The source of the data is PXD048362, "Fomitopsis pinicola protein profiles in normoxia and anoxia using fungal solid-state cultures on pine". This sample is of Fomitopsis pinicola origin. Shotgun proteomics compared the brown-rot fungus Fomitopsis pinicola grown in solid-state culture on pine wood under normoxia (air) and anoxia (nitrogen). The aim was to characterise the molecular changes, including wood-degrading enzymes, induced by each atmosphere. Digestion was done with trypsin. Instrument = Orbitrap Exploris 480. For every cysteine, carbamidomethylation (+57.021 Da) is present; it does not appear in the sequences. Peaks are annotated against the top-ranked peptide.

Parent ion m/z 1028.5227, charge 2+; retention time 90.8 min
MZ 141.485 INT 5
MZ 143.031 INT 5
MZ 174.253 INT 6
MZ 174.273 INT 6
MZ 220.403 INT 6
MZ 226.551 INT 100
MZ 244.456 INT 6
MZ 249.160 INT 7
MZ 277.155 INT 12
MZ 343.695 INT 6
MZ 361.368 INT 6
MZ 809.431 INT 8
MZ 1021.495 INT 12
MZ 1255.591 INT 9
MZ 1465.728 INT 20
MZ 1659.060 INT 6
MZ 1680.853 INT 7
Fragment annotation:
| m/z | ion |
|---|---|
| 809.431 | y7 |
| 1021.495 | y9 |
| 1255.591 | y11 |
| 1465.728 | y13 |
| 1680.853 | y15 |
| 277.155 | b2 |
| 249.160 | a2 |
Best hit: YIVNTPLSFPDYISAEAR
Assignment confidence: 90%
Modified residues: none; Precursor mass error: -0.2 ppm; Precursor neutral mass: 2055.031 Da; Stretches of unproven order: Y1-I2, N4-T5, P6-L7, S8-F9, P10-D11, Y12-R18